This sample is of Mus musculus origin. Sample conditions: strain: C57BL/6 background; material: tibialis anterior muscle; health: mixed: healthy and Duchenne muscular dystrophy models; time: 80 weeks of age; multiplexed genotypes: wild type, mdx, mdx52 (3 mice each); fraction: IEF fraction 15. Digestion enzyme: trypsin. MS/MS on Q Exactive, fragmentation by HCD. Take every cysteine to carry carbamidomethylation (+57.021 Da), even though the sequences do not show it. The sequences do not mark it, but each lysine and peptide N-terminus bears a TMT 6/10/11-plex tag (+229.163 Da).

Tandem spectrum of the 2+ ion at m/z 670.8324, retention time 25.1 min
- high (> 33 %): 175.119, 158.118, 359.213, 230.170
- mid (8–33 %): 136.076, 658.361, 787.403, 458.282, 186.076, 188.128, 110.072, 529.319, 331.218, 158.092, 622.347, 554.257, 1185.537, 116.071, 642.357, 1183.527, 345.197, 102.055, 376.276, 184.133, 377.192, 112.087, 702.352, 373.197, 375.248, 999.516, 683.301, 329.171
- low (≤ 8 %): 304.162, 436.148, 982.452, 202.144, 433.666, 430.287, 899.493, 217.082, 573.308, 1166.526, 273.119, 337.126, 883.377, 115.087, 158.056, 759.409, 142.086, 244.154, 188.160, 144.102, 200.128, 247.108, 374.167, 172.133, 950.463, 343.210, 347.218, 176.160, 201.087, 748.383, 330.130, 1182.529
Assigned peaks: 175.119 y1 | 554.257 y4 | 683.301 y5 | 883.377 y7 | 982.452 y8 | 359.213 b1 | 458.282 b2 | 529.319 b3 | 658.361 b4 | 787.403 b5 | 950.463 b6 | 158.092 y1-NH3 | 273.119 y2-NH3 | 374.167 y3-NH3 | 331.218 a1 | 430.287 a2 | 759.409 a5 | 201.087 AE internal | 217.082 TD internal | 330.130 AEE internal | 102.055 immonium E | 112.087 immonium R-NH3 | 136.076 immonium Y | 230.170 intact tag
Proposed peptide: EVAEEYTDR, probability 99%
Modifications: only the fixed ones
Elemental formula: C54[13C]4H90N13[15N]O22
Calculated monoisotopic mass: 1339.6459 Da
Precursor error: +3.3 ppm
Matched intensity: 53%
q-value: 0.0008
Protein: G protein-coupled receptor kinase 6 (Grk6, O70293)
Taxon: Mus musculus
Observed mass: 1339.650 Da
Residues whose order the peaks leave open: T7-D8